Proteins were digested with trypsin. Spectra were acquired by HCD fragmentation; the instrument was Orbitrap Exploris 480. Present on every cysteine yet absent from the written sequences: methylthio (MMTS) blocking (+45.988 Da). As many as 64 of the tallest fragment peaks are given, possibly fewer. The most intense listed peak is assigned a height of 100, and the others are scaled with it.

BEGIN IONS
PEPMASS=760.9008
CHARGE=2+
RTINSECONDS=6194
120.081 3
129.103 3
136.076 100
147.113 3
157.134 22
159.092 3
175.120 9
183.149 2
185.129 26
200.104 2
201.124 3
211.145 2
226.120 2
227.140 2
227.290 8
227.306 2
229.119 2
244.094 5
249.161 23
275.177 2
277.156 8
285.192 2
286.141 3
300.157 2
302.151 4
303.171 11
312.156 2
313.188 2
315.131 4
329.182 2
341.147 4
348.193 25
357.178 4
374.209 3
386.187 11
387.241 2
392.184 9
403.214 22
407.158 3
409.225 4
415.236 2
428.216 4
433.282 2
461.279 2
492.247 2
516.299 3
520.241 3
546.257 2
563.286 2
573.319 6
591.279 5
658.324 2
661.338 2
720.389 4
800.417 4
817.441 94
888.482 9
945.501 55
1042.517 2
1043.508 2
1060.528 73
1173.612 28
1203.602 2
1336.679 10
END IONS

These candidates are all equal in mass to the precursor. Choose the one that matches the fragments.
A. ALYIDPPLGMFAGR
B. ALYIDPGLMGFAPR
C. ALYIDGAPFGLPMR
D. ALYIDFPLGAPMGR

Best fit: C
Matching the b and y ions to the spectrum gives 8 for A, 8 for B, 15 for C and 8 for D.

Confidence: firm
Assignments:
120.08	immonium F
136.08	immonium Y
157.13	a2+
175.12	y1+
183.15	internal LP-CO
185.13	b2+
201.12	internal ID-CO
211.15	internal LP
226.12	internal GAP
229.12	internal ID
244.09	internal DGA
249.16	internal LY-CO
277.16	internal LY
286.14	internal IDG
302.15	internal PFG
341.15	internal DGAP
348.19	b3+
357.18	internal IDGA
386.19	y3-NH3+
392.18	internal YID
403.21	y3+
409.23	y7++
415.24	internal PFGL
433.28	a4+
461.28	b4+
516.30	y4+
573.32	y5+
720.39	y6+
800.42	y7-NH3+
817.44	y7+
888.48	y8+
945.50	y9+
1042.52	y10-H2O+
1043.51	y10-NH3+
1060.53	y10+
1173.61	y11+
1336.68	y12+